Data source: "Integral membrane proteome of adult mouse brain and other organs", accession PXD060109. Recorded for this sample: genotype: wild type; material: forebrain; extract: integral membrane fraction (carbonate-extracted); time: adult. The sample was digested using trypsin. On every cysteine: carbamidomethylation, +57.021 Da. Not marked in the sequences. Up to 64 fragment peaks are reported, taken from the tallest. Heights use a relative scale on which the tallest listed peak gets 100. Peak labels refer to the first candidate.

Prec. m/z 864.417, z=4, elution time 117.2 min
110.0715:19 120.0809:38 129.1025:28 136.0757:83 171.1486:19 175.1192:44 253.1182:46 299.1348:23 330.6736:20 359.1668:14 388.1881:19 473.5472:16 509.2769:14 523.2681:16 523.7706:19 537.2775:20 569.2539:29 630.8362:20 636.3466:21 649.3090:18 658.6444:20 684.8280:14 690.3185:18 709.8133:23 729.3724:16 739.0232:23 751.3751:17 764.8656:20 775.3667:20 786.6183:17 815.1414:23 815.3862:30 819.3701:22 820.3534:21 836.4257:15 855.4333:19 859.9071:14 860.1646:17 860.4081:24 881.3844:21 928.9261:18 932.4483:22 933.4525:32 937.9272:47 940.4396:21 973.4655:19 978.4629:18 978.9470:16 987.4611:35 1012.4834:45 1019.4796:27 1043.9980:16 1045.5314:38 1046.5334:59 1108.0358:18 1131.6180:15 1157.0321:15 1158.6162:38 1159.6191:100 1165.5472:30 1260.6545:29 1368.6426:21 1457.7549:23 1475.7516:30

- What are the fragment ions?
  - 175.12: y1
- 330.67: y5(2+)
- 775.37: y6
- 388.19: y6(2+)
- 709.81: y11(2+)
- 473.55: y11(3+)
- 881.38: y14(2+)
- 937.93: y15(2+)
- 987.46: y16(2+)
- 658.64: y16(3+)
- 1044.00: y17(2+)
- 1108.04: y19(2+)
- 739.02: y19(3+)
- 1165.55: y20(2+)
- 940.44: y24(3+)
- 973.47: y25(3+)
- 537.28: b5
- 636.35: b6
- 751.38: b7
- 1012.48: b9
- 649.31: b12(2+)
- 1368.64: b13
- 684.83: b13(2+)
- 932.45: b25(3+)
- 928.93: y15-H2O(2+)
- 978.46: y16-H2O(2+)
- 978.95: y16-NH3(2+)
- 1157.03: y20-NH3(2+)
- 171.15: a2
- 859.91: precursor-H2O(4+)
- 860.16: precursor-NH3(4+)
- 110.07: immonium H
- 120.08: immonium F
- 860.41: precursor-NH3(4+) isotope

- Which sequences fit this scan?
  VVNSHVDNFLDGALVLEVDERDQDDEEARR, 0.99

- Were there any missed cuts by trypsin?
  2, C-terminal to R21 and R29.

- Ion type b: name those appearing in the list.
  b5, b6, b7, b9, b12, b13 and b25.

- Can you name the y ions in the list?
  y1, y5, y6, y11, y14, y15, y16, y17, y19, y20, y24 and y25.